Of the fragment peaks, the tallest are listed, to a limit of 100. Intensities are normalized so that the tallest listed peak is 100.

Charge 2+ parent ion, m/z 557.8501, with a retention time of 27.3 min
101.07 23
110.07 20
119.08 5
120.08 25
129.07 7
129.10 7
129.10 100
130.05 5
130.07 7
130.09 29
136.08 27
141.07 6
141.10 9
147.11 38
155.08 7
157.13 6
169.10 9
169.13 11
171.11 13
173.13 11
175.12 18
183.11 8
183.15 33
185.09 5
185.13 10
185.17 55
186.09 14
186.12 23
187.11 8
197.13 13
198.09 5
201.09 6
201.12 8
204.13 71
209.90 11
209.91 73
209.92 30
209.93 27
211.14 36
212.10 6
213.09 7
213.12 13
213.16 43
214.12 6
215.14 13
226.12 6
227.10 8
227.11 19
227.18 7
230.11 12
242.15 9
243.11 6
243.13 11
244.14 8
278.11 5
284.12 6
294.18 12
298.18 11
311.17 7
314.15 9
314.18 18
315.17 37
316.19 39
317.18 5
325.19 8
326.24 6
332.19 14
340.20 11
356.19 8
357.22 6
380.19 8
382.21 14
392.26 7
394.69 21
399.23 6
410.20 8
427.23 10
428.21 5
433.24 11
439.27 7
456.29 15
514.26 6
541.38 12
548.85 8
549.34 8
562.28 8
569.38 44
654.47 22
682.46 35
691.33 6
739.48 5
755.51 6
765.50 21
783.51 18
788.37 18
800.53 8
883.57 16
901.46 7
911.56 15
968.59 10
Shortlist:
- SRLVLITQGK [99%]
PTMs: none; Calculated mass: 1113.6870 Da; Matched intensity: 42%; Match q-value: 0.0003; Order not fixed by the main ion series: S1-R2
Ions assigned: y1 at 147.11, y2 at 204.13, y3 at 332.19, y4 at 433.24, b2 at 244.14, b3 at 357.22, b4 at 456.29, b5 at 569.38, b6 at 682.46, b7 at 783.51, b7++ at 392.26, b8 at 911.56, b9 at 968.59, y1-H2O at 129.10, y1-NH3 at 130.09, y2-H2O at 186.12, y2-NH3 at 187.11, y3-H2O at 314.18, y3-NH3 at 315.17, b2-NH3 at 227.11, b3-NH3 at 340.20, b4-NH3 at 439.27, b7-H2O at 765.50, a5 at 541.38, a6 at 654.47, a7 at 755.51, a8 at 883.57, parent-H2O++ at 548.85, parent-NH3++ at 549.34, internal LVL at 326.24, immonium Q at 101.07

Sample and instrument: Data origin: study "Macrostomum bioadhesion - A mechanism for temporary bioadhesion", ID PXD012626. The sample comes from Macrostomum lignano. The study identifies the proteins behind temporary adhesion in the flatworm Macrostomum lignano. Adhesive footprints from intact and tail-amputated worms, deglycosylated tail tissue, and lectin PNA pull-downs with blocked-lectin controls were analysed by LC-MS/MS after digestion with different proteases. Protease used: trypsin. Instrument = Q Exactive; fragmentation = HCD.